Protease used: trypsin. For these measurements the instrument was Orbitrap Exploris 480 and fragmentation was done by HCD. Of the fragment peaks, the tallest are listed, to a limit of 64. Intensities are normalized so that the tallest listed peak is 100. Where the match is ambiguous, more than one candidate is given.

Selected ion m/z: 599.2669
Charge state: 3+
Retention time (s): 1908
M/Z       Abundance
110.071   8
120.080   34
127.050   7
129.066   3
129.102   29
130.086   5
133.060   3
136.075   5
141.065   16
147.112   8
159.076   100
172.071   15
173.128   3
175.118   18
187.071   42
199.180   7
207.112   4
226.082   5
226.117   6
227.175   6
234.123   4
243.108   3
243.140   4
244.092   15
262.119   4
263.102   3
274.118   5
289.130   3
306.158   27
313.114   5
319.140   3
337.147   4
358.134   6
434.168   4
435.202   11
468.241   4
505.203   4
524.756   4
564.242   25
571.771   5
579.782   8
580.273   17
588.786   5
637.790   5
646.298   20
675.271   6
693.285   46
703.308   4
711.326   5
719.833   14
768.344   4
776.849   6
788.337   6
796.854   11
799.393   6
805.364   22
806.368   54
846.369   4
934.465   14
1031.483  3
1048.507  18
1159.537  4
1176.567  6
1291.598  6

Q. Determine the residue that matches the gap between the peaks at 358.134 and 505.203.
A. The gap comes to 147.069. The residue that fits is phenylalanine (F), residue mass 147.068.

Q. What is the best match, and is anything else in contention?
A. {"DAGNFDQNKLEEEMR": 0.99}

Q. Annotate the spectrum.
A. 175.118 -> y1 | 306.158 -> y2 | 435.202 -> y3 | 564.242 -> y4 | 693.285 -> y5 | 806.368 -> y6 | 934.465 -> y7 | 1048.507 -> y8 | 524.756 -> y8^2 | 1176.567 -> y9 | 588.786 -> y9^2 | 1291.598 -> y10 | 646.298 -> y10^2 | 719.833 -> y11^2 | 776.849 -> y12^2 | 805.364 -> y13^2 | 187.071 -> b2 | 244.092 -> b3 | 358.134 -> b4 | 505.203 -> b5 | 289.130 -> y2-17 | 675.271 -> y5-18 | 1031.483 -> y8-17 | 1159.537 -> y9-17 | 579.782 -> y9-18^2 | 580.273 -> y9-17^2 | 637.790 -> y10-17^2 | 711.326 -> y11-17^2 | 768.344 -> y12-17^2 | 796.854 -> y13-17^2 | 226.082 -> b3-18 | 159.076 -> a2 | 129.066 -> int. AG | 172.071 -> int. GN | 234.123 -> int. NF-28 | 243.108 -> int. QN | 262.119 -> int. NF | 263.102 -> int. FD | 319.140 -> int. GNF | 434.168 -> int. GNFD | 120.080 -> Imm-F

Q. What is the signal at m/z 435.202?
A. m/z 435.202 is y3: the last 3 residues (EMR), charge 1+.